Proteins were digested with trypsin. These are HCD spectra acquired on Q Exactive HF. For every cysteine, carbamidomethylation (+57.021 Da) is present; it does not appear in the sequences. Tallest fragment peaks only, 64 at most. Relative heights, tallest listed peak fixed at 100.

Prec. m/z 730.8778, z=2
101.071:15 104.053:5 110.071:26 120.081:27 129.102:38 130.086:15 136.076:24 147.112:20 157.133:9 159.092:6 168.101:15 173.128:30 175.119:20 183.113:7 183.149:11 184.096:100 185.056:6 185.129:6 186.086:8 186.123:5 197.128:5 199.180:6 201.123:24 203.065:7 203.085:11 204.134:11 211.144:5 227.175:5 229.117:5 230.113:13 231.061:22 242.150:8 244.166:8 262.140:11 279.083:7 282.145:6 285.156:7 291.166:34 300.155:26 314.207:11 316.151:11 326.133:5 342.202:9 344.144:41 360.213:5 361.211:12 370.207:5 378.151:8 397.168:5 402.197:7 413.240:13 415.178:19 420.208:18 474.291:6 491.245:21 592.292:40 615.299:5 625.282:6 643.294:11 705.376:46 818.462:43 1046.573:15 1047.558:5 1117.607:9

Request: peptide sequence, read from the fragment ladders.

Since the precursor at m/z 730.8778 has charge 2+, its neutral mass is 1459.741 Da.

y ions in order from the C-terminus, measured from water plus a proton (19.018):
y1 147.112: +128.094 = K
y2 204.134: +57.022 = G
y3 291.166: +87.032 = S
y4 420.208: +129.042 = E
y5 491.245: +71.037 = A
y6 592.292: +101.047 = T
y7 705.376: +113.084 = L/I
y8 818.462: +113.086 = L/I
y(n) 1046.573: +228.111 = tentatively D + L/I, or E + V, or M + P, order unknown
y(n) 1117.607: +71.034 = A
Going from the last y ion to the whole peptide (MH+): 343.14 = an unassigned stretch

Take a proton (1.007) as the start and read the b series from the N-terminus:
b2 231.061: +230.054 = tentatively D + D
b3 344.144: +113.083 = L/I
b4 415.178: +71.034 = A
b(n) 643.294: +228.116 = tentatively D + L/I, or E + V, order unknown

Sequence with mass gaps: {230.054}LA{228.116}LLTAESGK. Mass does not tell L from I, so L stands for either.

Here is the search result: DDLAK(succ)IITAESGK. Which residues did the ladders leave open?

Gap 230.054 -> DD (230.054)
Gap 228.116 -> K(succ) (228.111)
The peptide's calculated mass is 1459.741 Da.

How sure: probable, 90%
Identified fragments: y1-H2O = 129.102, y1-NH3 = 130.086, y1 = 147.112, LA-CO internal = 157.133, LA internal = 185.129, y2-H2O = 186.123, II-CO internal = 199.180, DL-CO internal = 201.123, a2 = 203.065, y2 = 204.134, II internal = 227.175, DL internal = 229.117, b2 = 231.061, y3 = 291.166, AK(succ) internal = 300.155, K(succ)I-CO internal = 314.207, a3 = 316.151, b3-H2O = 326.133, K(succ)I internal = 342.202, b3 = 344.144, b4-H2O = 397.168, y4-H2O = 402.197, LAK(succ) internal = 413.240, b4 = 415.178, y4 = 420.208, y5 = 491.245, y6 = 592.292, a5 = 615.299, b5-H2O = 625.282, b5 = 643.294, y7 = 705.376, y8 = 818.462, y9 = 1046.573, y10 = 1117.607